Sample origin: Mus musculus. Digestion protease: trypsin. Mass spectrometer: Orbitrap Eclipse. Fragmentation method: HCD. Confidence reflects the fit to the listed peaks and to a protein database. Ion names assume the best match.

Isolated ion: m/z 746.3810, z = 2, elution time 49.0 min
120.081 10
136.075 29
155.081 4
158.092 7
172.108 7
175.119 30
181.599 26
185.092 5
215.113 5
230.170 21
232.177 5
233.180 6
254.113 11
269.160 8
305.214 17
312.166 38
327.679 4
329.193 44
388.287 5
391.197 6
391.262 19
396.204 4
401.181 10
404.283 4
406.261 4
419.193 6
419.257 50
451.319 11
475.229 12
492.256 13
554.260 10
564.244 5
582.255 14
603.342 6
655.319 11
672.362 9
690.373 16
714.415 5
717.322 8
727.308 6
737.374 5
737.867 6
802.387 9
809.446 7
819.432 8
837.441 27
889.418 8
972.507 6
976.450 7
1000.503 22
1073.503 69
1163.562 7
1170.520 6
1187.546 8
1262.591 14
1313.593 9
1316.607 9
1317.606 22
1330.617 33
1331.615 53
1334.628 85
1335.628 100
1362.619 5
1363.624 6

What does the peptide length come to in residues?
Its length is 10 residues.

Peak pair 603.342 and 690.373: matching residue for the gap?
The spacing comes out at 87.031. That corresponds to serine (S), residue mass 87.032.

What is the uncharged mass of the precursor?
Subtract 1.00728 from the m/z and multiply the result by 2: 1490.747 Da.

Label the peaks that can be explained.
175.12 y1 +R, 329.19 y3 +PG, 492.26 y4 +Y, 655.32 y5 +Y, 802.39 y6 +F, 889.42 y7 +S, 976.45 y8 +S, 1073.50 y9 +P, 419.26 b1 +(tmtpro)-N, 603.34 b3 +PS, 690.37 b4 +S, 837.44 b5 +F, 1000.50 b6 +Y, 1163.56 b7 +Y, 158.09 y1-NH3, 215.11 y2-NH3, 312.17 y3-NH3, 475.23 y4-NH3, 672.36 b4-H2O, 819.43 b5-H2O, 391.26 a1, 809.45 a5, 972.51 a6, 737.37 precursor-H2O 2+, 737.87 precursor-NH3 2+, 155.08 int PG, 185.09 int PS, 419.19 int PSSF, 582.26 int PSSFY, 120.08 imm. F, 136.08 imm. Y, 305.21 whole tag

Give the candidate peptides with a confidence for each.
(tmtpro)-NPSSFYYPGR (prob. 99%)

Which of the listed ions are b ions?
b1, b3, b4, b5, b6 and b7.